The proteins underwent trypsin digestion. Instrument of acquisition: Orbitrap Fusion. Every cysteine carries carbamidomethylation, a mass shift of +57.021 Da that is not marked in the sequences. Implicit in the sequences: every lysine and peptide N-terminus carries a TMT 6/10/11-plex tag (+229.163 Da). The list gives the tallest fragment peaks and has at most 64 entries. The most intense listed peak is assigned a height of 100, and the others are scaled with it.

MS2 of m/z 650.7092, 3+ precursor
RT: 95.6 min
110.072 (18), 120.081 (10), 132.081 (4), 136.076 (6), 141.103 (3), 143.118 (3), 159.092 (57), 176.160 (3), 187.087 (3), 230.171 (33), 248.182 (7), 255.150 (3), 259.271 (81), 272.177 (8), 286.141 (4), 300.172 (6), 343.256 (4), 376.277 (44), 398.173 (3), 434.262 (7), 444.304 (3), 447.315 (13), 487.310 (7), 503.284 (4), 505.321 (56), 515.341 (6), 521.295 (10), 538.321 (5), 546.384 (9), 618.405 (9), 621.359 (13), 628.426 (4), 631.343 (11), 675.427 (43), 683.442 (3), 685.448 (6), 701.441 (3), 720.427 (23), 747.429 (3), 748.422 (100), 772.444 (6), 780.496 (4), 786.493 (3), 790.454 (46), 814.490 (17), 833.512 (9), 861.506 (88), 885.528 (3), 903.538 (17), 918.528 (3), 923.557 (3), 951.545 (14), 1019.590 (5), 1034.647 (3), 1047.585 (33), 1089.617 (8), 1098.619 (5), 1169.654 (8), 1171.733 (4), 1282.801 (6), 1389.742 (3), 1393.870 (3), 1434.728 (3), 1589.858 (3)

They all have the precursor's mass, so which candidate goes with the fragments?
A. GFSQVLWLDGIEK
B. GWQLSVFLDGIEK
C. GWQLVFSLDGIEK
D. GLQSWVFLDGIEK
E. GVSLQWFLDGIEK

A, that is, GFSQVLWLDGIEK. The matched b and y ions number 12 for A, 7 for B, 7 for C, 7 for D and 7 for E.

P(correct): 99%
Ion assignments:
748.422	b5
861.506	b6
159.092	W immonium
505.321	y2
790.454	y5
376.277	y1
675.427	y4
230.171	cleaved tag
1047.585	b7
720.427	a5
903.538	y6
631.343	b4-H2O
120.081	F immonium
521.295	b3
833.512	a6
618.405	y3
272.177	LW-CO internal
1089.617	y7
434.262	b2
487.310	y2-H2O
300.172	LW internal
772.444	y5-H2O
1019.590	a7
503.284	b3-H2O
286.141	LDG internal
885.528	y6-H2O